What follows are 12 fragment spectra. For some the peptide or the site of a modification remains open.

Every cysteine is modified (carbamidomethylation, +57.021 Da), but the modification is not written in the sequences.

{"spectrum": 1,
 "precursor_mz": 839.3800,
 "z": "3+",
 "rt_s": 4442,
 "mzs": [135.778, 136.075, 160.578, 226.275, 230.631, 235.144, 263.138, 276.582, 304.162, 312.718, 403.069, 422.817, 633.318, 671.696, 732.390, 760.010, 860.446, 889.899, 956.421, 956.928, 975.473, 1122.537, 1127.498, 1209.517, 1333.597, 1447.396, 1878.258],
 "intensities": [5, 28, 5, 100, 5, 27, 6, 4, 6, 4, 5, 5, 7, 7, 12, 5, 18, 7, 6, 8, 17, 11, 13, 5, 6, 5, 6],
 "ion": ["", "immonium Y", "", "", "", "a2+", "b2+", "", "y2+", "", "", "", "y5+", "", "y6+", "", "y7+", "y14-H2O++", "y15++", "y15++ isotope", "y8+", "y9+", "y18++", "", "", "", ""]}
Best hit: VYDNLDECEQKFN[Deamidated]QVSLEER 90%
Mass error: +0.3 ppm
Residues whose order the peaks leave open: V1-Y2, D3-L5, D6-K11, S16-E18, E19-R20

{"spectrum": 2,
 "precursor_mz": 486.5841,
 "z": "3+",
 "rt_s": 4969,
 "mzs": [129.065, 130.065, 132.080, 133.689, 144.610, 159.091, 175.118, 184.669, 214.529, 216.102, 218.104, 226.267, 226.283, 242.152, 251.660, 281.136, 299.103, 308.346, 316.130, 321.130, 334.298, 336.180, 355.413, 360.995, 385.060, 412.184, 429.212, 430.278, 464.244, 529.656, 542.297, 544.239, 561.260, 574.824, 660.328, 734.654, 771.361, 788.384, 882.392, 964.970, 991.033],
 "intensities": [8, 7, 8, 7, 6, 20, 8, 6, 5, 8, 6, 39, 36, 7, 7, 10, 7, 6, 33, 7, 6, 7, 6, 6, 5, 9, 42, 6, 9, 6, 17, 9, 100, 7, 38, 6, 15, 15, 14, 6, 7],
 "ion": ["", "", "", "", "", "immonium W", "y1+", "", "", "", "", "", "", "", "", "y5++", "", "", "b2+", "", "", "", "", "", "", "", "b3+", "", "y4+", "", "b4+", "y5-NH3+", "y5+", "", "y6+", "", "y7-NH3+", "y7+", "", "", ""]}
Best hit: WELLQQVD[Dehydrated]TSTR 75% / WELLQQVDT[Dehydrated]STR 5% / WELLQQVDTST[Dehydrated]R 5%
The doubt is over which residue is modified.

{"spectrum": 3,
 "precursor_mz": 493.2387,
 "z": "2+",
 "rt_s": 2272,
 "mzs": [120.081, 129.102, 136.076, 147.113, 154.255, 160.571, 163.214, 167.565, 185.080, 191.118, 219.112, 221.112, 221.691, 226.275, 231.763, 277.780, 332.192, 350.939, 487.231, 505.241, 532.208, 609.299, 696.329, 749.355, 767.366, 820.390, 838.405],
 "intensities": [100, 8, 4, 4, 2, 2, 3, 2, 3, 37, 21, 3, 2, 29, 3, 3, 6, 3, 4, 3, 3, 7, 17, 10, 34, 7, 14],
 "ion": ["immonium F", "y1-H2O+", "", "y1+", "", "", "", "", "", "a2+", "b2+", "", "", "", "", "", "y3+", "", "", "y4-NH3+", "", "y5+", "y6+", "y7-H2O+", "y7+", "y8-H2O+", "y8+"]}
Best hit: FAASSW[Trp->Kynurenin]GQK 90%
Mass error: -3.7 ppm
Residues whose order the peaks leave open: S5-W6, G7-Q8

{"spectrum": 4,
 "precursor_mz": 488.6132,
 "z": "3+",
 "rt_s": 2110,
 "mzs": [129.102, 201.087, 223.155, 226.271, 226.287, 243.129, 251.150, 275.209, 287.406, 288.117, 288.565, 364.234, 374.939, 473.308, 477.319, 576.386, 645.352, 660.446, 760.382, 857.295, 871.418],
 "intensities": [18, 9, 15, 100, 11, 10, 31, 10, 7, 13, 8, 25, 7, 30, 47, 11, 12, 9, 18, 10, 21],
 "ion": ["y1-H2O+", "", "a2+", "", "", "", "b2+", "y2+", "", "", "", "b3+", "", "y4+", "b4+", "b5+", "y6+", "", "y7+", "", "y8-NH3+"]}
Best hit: HLIIVQDGDPTKK 99%
Mass error: +2.3 ppm
Residues whose order the peaks leave open: H1-L2, G8-D9, P10-T11

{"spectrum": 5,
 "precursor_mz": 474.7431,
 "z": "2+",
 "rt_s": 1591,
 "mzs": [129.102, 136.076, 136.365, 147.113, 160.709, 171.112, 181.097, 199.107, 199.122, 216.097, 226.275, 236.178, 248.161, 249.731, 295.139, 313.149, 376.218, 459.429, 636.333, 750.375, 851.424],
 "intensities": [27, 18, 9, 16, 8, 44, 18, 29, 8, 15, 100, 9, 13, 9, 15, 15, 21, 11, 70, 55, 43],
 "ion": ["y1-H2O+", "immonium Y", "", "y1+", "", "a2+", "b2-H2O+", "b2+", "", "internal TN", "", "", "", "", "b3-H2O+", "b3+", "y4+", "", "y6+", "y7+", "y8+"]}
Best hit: PTNPYSAAK 99%
Mass error: +0.4 ppm
Residues whose order the peaks leave open: P4-Y5, S6-A8

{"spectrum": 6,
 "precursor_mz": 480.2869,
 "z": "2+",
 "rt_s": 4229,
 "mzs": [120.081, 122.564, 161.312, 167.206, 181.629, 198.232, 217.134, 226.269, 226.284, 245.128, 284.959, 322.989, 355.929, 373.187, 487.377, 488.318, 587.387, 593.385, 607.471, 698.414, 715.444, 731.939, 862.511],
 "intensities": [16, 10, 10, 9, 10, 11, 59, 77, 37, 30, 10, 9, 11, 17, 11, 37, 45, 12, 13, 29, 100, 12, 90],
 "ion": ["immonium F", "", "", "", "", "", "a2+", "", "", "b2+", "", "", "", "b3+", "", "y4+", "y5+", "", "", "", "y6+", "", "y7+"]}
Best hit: PFQVLLSR 99%
Mass error: -0.8 ppm
Residues whose order the peaks leave open: L5-R8

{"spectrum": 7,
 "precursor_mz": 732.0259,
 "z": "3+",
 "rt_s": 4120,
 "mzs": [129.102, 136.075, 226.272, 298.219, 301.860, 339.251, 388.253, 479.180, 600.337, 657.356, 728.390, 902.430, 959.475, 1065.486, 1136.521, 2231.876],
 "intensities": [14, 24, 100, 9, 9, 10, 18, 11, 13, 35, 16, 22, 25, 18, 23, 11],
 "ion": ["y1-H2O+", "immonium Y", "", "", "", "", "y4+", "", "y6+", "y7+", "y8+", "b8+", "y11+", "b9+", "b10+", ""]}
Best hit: KFEGPVDEYAVGSSAGPN[Deamidated]GALK 90%
Mass error: -1.4 ppm
Residues whose order the peaks leave open: K1-E8, G12-S14, P17-N18, G19-K22

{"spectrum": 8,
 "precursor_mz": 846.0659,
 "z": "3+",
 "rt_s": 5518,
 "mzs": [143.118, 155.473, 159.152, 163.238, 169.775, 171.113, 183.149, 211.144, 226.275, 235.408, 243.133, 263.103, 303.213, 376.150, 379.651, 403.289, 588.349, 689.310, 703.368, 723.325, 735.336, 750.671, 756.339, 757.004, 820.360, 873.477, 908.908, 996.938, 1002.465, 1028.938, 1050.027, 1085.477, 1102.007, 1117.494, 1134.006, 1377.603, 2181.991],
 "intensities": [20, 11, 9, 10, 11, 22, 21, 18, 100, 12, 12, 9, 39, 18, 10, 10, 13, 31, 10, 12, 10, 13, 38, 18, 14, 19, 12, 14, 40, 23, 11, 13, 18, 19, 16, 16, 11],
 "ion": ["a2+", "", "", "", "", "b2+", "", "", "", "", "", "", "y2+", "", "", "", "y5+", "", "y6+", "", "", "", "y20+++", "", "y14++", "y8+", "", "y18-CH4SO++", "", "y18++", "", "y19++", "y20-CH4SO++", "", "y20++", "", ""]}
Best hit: GLVPLSNTN[Deamidated]GESWCM[Oxidation]GLDGLDKR 75% / GLVPLSN[Deamidated]TNGESWCM[Oxidation]GLDGLDKR 10%
The doubt is over which residue is modified.

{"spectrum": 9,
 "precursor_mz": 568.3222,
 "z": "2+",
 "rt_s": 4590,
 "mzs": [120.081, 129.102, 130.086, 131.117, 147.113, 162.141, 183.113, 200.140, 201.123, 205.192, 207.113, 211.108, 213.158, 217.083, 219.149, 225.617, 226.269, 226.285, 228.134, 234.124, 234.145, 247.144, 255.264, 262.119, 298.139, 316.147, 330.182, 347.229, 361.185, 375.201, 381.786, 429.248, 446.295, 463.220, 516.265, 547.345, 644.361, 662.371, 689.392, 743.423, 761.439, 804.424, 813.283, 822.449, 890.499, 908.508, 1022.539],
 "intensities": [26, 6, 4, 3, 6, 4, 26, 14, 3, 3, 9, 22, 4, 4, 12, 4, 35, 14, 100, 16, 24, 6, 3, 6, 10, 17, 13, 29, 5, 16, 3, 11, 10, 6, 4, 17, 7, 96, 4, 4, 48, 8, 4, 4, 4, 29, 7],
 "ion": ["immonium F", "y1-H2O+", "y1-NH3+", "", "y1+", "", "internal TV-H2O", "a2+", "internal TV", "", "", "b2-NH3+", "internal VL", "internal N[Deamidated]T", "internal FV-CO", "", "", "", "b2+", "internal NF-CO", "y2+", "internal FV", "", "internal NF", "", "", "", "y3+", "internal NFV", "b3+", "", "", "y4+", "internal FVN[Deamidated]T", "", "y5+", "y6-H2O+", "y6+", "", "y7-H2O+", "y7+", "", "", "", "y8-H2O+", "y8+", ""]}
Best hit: LNFVN[Deamidated]TVLSK 99%
Mass error: +1.2 ppm
Residues whose order the peaks leave open: L1-N2

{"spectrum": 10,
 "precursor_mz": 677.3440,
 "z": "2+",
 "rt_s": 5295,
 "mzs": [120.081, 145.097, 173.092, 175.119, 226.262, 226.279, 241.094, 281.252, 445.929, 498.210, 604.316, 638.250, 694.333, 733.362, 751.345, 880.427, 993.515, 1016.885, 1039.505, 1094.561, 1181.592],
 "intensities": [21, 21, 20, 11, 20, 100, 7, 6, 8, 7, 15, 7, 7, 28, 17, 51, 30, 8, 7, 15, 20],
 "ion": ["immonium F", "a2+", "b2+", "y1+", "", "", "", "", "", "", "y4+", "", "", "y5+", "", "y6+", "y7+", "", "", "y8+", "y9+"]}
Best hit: TASTLFEW[Oxidation]VQR 70%

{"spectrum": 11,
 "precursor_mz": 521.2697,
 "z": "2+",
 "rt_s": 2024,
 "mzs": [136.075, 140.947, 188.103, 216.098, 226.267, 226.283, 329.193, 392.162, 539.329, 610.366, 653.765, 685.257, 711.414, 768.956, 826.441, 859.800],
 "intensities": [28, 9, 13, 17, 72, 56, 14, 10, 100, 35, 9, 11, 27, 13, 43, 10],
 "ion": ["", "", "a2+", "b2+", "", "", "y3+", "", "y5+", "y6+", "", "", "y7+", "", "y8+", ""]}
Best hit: NTDTAPLPGR 99%
Mass error: -0.2 ppm
Residues whose order the peaks leave open: N1-T2, P6-L7, P8-R10

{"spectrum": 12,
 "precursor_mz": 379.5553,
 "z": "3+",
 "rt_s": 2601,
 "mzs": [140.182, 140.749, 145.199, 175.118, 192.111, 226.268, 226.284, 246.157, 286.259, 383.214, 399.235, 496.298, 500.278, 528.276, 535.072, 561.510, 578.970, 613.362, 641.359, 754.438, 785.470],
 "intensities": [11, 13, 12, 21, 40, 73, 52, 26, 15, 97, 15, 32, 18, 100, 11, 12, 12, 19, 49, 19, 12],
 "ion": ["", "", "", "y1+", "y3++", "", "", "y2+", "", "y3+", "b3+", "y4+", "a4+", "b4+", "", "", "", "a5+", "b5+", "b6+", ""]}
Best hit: RELELIHAR 99%
Mass error: -1.9 ppm
Residues whose order the peaks leave open: R1-L3

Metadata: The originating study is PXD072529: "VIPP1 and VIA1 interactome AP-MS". Organisms in this study: Synechocystis sp. PCC 6803 and Chlamydomonas reinhardtii. Conditions of this sample: extract: co-immunoprecipitation eluate, in-gel trypsin digest. Digestion of the proteins employed trypsin. Fragmentation: HCD.